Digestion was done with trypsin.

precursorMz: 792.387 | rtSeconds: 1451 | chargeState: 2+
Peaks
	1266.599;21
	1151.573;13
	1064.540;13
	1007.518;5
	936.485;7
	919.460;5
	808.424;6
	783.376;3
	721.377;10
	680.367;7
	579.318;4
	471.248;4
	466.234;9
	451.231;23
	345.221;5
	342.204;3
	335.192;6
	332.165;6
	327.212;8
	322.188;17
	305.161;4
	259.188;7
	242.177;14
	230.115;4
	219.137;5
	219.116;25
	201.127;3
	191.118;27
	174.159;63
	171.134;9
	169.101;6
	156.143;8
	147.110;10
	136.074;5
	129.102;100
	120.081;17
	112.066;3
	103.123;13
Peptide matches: {"AFVDSGAQQTIMSTK": "99%"}
PTMs: none; Molecular formula: C67H110N18O24S; Intensity explained: 56%; Cleavages seen: 12 of 14
Peak annotations: 120.081 (F immonium); 129.102 (y1-H2O); 147.110 (y1); 191.118 (a2); 219.116 (b2); 332.165 (int. IMS); 335.192 (y3); 466.234 (y4); 579.318 (y5); 680.367 (y6); 808.424 (y7); 919.460 (y8-NH3); 936.485 (y8); 1007.518 (y9); 1064.540 (y10); 1151.573 (y11); 1266.599 (y12)